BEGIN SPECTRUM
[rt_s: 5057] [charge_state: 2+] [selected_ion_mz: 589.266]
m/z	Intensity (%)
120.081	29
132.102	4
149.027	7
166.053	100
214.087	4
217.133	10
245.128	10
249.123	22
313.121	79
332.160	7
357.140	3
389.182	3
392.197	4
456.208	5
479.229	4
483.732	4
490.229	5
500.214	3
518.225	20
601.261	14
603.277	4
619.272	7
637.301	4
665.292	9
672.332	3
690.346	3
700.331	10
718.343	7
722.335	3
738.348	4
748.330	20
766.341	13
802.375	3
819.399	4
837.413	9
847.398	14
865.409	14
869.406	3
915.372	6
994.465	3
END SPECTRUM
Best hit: FPFSGETVFM(+15.99) (confidence 99%)
Chemical formula: C56H76N10O16S; Calculated monoisotopic mass: 1176.5161 Da
Peak identities:
166.05 y1
313.12 y2
245.13 b2
392.20 b3
479.23 b4
665.29 b6
766.34 b7
865.41 b8
249.12 y2-CH4SO
722.34 y7-CH4SO
869.41 y8-CH4SO
748.33 b7-H2O
847.40 b8-H2O
994.47 b9-H2O
217.13 a2
637.30 a6
738.35 a7
837.41 a8
332.16 int. PFS
389.18 int. PFSG
518.23 int. PFSGE
619.27 int. PFSGET
120.08 immonium F

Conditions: Derived from Homo sapiens. Sample conditions: extract: HLA-I bound peptides (immunoprecipitation). No protease step here; the peptides were measured undigested. Note that the data were acquired on Orbitrap Fusion Lumos with HCD fragmentation.